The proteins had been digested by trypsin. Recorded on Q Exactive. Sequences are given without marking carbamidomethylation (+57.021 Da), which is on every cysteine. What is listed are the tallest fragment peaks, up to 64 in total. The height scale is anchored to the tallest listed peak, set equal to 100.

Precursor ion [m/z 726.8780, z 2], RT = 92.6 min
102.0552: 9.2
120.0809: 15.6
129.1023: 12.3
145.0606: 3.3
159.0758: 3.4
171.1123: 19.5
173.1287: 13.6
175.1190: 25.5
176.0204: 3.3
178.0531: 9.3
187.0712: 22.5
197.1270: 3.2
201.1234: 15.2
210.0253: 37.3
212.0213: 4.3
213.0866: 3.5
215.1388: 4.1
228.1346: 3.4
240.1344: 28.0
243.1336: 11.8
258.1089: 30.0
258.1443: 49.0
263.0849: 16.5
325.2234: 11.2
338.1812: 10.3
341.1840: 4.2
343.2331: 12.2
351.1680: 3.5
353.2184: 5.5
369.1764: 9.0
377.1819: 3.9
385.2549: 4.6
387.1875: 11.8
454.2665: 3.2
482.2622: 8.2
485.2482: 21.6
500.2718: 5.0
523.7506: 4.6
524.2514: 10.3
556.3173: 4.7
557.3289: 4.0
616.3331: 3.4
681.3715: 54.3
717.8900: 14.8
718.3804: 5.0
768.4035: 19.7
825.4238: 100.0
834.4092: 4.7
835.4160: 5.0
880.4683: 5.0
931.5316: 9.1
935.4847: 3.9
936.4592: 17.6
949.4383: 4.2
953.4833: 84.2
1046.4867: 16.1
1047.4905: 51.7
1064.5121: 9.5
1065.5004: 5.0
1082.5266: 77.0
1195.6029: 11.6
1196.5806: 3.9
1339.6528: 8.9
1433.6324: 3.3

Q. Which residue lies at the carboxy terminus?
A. Arginine (R).

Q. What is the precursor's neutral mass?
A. It is 1451.741 Da, since (m/z − 1.00728) × 2 gives that value.

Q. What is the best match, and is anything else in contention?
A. LGSLEQGSPVFYR
Confidence: firm, 99%

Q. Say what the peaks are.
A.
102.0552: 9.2 [immonium E]
120.0809: 15.6 [immonium F]
129.1023: 12.3 [?]
145.0606: 3.3 [int(GS)]
159.0758: 3.4 [?]
171.1123: 19.5 [b2+]
173.1287: 13.6 [int(SL-CO)]
175.1190: 25.5 [y1+]
176.0204: 3.3 [?]
178.0531: 9.3 [?]
187.0712: 22.5 [?]
197.1270: 3.2 [int(PV)]
201.1234: 15.2 [int(SL)]
210.0253: 37.3 [?]
212.0213: 4.3 [?]
213.0866: 3.5 [?]
215.1388: 4.1 [int(LE-CO)]
228.1346: 3.4 [?]
240.1344: 28.0 [b3-H2O+]
243.1336: 11.8 [int(LE)]
258.1089: 30.0 [int(EQ)]
258.1443: 49.0 [b3+]
263.0849: 16.5 [?]
325.2234: 11.2 [?]
338.1812: 10.3 [y2+]
341.1840: 4.2 [int(GSPV)]
343.2331: 12.2 [?]
351.1680: 3.5 [?]
353.2184: 5.5 [b4-H2O+]
369.1764: 9.0 [?]
377.1819: 3.9 [?]
385.2549: 4.6 [?]
387.1875: 11.8 [int(GSLE)]
454.2665: 3.2 [?]
482.2622: 8.2 [b5-H2O+]
485.2482: 21.6 [y3+]
500.2718: 5.0 [b5+]
523.7506: 4.6 [?]
524.2514: 10.3 [?]
556.3173: 4.7 [?]
557.3289: 4.0 [?]
616.3331: 3.4 [?]
681.3715: 54.3 [y5+]
717.8900: 14.8 [?]
718.3804: 5.0 [?]
768.4035: 19.7 [y6+]
825.4238: 100.0 [y7+]
834.4092: 4.7 [?]
835.4160: 5.0 [?]
880.4683: 5.0 [?]
931.5316: 9.1 [?]
935.4847: 3.9 [?]
936.4592: 17.6 [y8-NH3+]
949.4383: 4.2 [?]
953.4833: 84.2 [y8+]
1046.4867: 16.1 [?]
1047.4905: 51.7 [?]
1064.5121: 9.5 [y9-H2O+]
1065.5004: 5.0 [y9-NH3+]
1082.5266: 77.0 [y9+]
1195.6029: 11.6 [y10+]
1196.5806: 3.9 [?]
1339.6528: 8.9 [y12+]
1433.6324: 3.3 [?]

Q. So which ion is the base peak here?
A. m/z 825.4238 represents y7+, namely the last 7 residues (GSPVFYR), charge 1+.

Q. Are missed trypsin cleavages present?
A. It has none.

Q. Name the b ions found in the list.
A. b2, b3 and b5.

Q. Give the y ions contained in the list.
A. y1, y2, y3, y5, y6, y7, y8, y9, y10 and y12.